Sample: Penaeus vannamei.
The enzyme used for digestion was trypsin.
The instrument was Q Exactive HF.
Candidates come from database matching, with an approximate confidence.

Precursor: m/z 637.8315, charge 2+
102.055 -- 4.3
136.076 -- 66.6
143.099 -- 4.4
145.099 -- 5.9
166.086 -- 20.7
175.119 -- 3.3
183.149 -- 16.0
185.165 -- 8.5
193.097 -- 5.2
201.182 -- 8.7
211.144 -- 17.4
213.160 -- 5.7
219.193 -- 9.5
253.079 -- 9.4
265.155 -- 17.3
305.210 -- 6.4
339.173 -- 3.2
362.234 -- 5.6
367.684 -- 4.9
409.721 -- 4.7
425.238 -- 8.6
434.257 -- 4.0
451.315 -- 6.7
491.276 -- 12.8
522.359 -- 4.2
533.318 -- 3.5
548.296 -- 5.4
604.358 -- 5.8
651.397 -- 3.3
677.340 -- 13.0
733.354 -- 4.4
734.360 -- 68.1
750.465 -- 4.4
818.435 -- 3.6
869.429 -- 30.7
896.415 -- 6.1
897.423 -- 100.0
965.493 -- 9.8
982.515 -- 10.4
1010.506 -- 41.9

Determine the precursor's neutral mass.
Using (m/z − 1.00728) × 2, the mass is 1273.648 Da.

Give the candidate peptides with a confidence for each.
[iTRAQ8plex]-GEGEGYLVF (confidence 0.99)

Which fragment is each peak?
imm(E) (102.055) | imm(Y) (136.076) | y1 (166.086) | internal-LV-CO (185.165) | internal-LV (213.160) | y2 (265.155) | tag ion (305.210) | b1 (362.234) | b2 (491.276) | b3 (548.296) | b4 (677.340) | b5 (734.360) | a6 (869.429) | b6 (897.423) | a7 (982.515) | b7 (1010.506)

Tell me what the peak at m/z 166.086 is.
Identity of m/z 166.086: y1 - the last residue (F), charge 1+.

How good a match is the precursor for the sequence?
Against the calculated m/z of 637.8321, the error is -1.0 ppm.

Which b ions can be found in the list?
b1, b2, b3, b4, b5, b6 and b7.

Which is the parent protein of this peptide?
acetate--CoA ligase (C7M84_015937, A0A3R7M3A5), residues 538 to 546.